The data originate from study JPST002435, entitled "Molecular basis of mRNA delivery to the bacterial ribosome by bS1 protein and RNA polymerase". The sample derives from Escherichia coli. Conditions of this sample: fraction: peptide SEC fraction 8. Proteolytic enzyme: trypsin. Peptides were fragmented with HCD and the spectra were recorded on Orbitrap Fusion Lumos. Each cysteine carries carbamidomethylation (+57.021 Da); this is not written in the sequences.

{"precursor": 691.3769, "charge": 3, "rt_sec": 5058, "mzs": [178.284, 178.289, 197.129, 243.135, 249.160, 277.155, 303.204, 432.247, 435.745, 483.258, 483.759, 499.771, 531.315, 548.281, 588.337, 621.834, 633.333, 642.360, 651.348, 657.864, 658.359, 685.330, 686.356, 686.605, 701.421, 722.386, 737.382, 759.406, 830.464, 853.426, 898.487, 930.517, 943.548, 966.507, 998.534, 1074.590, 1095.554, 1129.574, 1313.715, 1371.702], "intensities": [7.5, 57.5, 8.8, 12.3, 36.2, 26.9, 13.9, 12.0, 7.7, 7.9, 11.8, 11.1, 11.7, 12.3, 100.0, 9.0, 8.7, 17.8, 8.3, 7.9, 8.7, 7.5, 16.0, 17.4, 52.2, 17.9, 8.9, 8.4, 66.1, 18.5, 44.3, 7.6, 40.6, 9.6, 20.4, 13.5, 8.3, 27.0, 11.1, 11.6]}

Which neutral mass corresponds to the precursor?
2071.109 Da, obtained as 3 × (m/z − 1.00728).

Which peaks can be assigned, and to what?
197.129 -> int PV; 243.135 -> int LE; 249.160 -> a2; 277.155 -> b2; 303.204 -> y3; 432.247 -> y4; 483.258 -> int PVANT; 531.315 -> y5; 588.337 -> y6; 658.359 -> b6; 701.421 -> y7; 759.406 -> b7; 830.464 -> y8; 898.487 -> y18++; 943.548 -> y9; 998.534 -> b10; 1074.590 -> y10; 1129.574 -> b11; 1313.715 -> y13; 1371.702 -> b13

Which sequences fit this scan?
LYPVANTPAAMLELGVEGVK
Estimated probability: 99%

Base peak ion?
The peak at m/z 588.337 comes from y6, that is, the last 6 residues (GVEGVK), charge 1+.